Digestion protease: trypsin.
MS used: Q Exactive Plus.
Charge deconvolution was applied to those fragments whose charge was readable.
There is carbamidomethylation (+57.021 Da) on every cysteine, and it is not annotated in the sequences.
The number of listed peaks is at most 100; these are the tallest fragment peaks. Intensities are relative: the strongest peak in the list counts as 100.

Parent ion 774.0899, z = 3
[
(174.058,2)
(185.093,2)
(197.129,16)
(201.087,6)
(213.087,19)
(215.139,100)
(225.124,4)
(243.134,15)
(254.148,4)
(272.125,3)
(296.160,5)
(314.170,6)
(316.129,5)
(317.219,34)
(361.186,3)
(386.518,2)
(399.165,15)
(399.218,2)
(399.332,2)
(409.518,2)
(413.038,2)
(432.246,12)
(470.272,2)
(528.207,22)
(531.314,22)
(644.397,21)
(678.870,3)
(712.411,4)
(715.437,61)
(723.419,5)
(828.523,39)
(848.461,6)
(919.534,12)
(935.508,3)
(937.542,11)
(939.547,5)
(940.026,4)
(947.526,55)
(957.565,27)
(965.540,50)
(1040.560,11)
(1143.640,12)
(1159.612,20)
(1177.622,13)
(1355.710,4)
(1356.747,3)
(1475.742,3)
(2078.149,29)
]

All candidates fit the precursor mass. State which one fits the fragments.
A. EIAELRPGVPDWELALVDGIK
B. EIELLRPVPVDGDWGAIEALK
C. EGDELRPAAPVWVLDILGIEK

Option A.

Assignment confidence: 99%
Ions assigned: 185.093 is int PD-CO, 197.129 is int VP, 201.087 is int AE, 213.087 is int PD, 215.139 is a2, 225.124 is b2-H2O, 243.134 is b2, 254.148 is int PGV, 272.125 is int VDG, 296.160 is b3-H2O, 314.170 is b3, 316.129 is int WE, 317.219 is y3, 399.165 is int PDW, 432.246 is y4, 470.272 is y9-H2O^2+, 528.207 is int PDWE, 531.314 is y5, 644.397 is y6, 712.411 is b6, 715.437 is y7, 828.523 is y8, 848.461 is b8-H2O, 937.542 is a9, 939.547 is y9-H2O, 947.526 is b9-H2O, 957.565 is y9, 965.540 is b9, 1143.640 is y10, 1159.612 is b11-H2O, 1177.622 is b11, 1355.710 is y12, 2078.149 is y19